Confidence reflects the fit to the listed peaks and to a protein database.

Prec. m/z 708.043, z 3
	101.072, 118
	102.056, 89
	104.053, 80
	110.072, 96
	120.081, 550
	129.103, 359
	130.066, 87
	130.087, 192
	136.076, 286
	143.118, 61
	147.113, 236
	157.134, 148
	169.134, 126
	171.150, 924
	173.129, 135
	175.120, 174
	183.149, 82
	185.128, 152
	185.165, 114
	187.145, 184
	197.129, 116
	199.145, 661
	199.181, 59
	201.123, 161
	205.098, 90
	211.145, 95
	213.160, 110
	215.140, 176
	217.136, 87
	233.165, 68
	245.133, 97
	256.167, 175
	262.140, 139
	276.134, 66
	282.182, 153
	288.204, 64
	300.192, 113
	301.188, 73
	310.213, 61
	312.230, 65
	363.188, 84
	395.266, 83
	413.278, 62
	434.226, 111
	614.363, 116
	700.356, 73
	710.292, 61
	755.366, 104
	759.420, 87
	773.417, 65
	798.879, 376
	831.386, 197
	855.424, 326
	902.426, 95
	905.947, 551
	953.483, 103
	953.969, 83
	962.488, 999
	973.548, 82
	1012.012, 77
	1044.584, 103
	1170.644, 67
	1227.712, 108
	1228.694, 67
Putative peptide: VVLTLSTQADRLFEDATDK (prob. 0.99)
Modifications: none
Monoisotopic mass: 2121.0954 Da
Share of listed intensity explained: 66%
Bonds covered: 9 of 18
Neutral mass: 2121.107 Da
What each peak is:
	101.072, 118 = Imm-Q
	102.056, 89 = Imm-E
	104.053, 80 = unassigned
	110.072, 96 = unassigned
	120.081, 550 = Imm-F
	129.103, 359 = y_1-H2O
	130.066, 87 = unassigned
	130.087, 192 = y_1-NH3
	136.076, 286 = unassigned
	143.118, 61 = unassigned
	147.113, 236 = y_1
	157.134, 148 = unassigned
	169.134, 126 = unassigned
	171.150, 924 = a_2
	173.129, 135 = LS-CO internal
	175.120, 174 = unassigned
	183.149, 82 = unassigned
	185.128, 152 = unassigned
	185.165, 114 = VL-CO internal
	187.145, 184 = LT-CO internal
	197.129, 116 = LT-H2O internal
	199.145, 661 = b_2
	199.181, 59 = unassigned
	201.123, 161 = LS internal
	205.098, 90 = unassigned
	211.145, 95 = unassigned
	213.160, 110 = VL internal
	215.140, 176 = LT internal
	217.136, 87 = unassigned
	233.165, 68 = unassigned
	245.133, 97 = unassigned
	256.167, 175 = unassigned
	262.140, 139 = y_2
	276.134, 66 = unassigned
	282.182, 153 = unassigned
	288.204, 64 = unassigned
	300.192, 113 = unassigned
	301.188, 73 = unassigned
	310.213, 61 = unassigned
	312.230, 65 = b_3
	363.188, 84 = y_3
	395.266, 83 = b_4-H2O
	413.278, 62 = b_4
	434.226, 111 = y_4
	614.363, 116 = unassigned
	700.356, 73 = unassigned
	710.292, 61 = unassigned
	755.366, 104 = y_13 2+
	759.420, 87 = unassigned
	773.417, 65 = unassigned
	798.879, 376 = y_14 2+
	831.386, 197 = unassigned
	855.424, 326 = y_15 2+
	902.426, 95 = unassigned
	905.947, 551 = y_16 2+
	953.483, 103 = y_17-H2O 2+
	953.969, 83 = y_17-NH3 2+
	962.488, 999 = y_17 2+
	973.548, 82 = unassigned
	1012.012, 77 = unassigned
	1044.584, 103 = unassigned
	1170.644, 67 = unassigned
	1227.712, 108 = unassigned
	1228.694, 67 = unassigned

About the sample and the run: The sample comes from Homo sapiens. Experimental condition: material: cell line; strain: IGROV1CP. The protease here was trypsin. Method used for fragmentation: HCD.